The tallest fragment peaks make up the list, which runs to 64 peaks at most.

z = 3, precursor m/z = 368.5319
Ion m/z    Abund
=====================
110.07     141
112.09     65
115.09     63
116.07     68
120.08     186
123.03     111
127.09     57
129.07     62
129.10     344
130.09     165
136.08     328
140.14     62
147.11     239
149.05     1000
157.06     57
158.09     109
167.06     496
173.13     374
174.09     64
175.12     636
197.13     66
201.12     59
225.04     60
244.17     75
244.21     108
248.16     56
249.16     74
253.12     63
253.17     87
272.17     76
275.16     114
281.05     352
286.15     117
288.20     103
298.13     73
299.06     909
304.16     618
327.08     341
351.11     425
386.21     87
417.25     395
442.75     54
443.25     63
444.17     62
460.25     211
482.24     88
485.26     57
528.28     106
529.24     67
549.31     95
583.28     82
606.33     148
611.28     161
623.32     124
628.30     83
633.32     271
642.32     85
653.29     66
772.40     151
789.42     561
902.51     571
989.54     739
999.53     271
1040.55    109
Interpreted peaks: y1 175.12, y2 304.16, y3 417.25, y5 633.32, y6 789.42, y7 902.51, y8 989.54, y1-NH3 158.09, y2-H2O 286.15, y4-H2O 528.28, y6-NH3 772.40, y6-H2O^2 386.21, y7-H2O^2 442.75, y7-NH3^2 443.25, a2 174.09, Imm-R-NH3 112.09
Peptide candidates:
* NSLRSEIER - 0.99
Modifications: none
Chemical formula: C44H78N16O17
Monoisotopic mass: 1102.5731 Da
Precursor mass error: +0.7 ppm
Matched intensity: 35%
Cleavages seen: 7 of 8
Source protein: Desmoplakin (Dsp, E9Q557)
Protein positions: 1905-1913
Neutral mass: 1102.574 Da
Order taken from the database: S5-E6

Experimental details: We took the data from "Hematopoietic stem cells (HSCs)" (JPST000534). Taxonomy: Mus musculus. Sample details: material: hematopoietic stem cells. Enzyme: trypsin. MS/MS acquired on Orbitrap Fusion Lumos.